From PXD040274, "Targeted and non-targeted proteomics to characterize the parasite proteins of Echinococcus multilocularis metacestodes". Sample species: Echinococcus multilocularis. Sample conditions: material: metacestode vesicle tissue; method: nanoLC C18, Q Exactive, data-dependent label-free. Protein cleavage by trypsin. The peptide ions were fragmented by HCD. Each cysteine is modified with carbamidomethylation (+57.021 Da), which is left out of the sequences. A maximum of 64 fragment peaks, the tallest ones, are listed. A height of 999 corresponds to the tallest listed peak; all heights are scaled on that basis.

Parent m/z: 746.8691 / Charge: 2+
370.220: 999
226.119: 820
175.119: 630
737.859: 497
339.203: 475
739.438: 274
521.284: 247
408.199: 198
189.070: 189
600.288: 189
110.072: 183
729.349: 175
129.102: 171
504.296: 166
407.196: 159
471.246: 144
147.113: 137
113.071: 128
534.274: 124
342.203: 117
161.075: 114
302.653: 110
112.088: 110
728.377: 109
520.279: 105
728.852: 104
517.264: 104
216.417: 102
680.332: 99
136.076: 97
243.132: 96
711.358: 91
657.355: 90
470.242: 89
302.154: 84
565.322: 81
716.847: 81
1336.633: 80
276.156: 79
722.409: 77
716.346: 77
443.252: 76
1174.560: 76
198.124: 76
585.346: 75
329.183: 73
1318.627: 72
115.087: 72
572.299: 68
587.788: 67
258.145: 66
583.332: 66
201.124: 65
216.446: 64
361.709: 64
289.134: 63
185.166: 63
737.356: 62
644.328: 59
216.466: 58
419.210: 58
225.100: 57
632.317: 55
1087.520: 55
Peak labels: [(370.22, "y6^2+"), (175.12, "y1"), (737.86, "precursor-H2O^2+"), (739.44, "y6"), (189.07, "b2"), (110.07, "imm. H"), (161.08, "a2"), (112.09, "imm. R-NH3"), (136.08, "imm. Y"), (302.15, "b3"), (722.41, "y6-NH3"), (1174.56, "y10-NH3"), (585.35, "y5-NH3"), (1318.63, "b12"), (587.79, "y10-NH3^2+"), (361.71, "y6-NH3^2+"), (644.33, "y11-NH3^2+")]
Peptide: GMLSSYDHASLRR, probable, 90%
Modified residues: none
Precursor mass error: -1.1 ppm
Explained intensity: 39%
Cleavages seen: 4 of 12
Organism: Echinococcus multilocularis
Neutral mass: 1491.724 Da
Order not fixed by the main ion series: G1-M2, S4-D7, H8-R12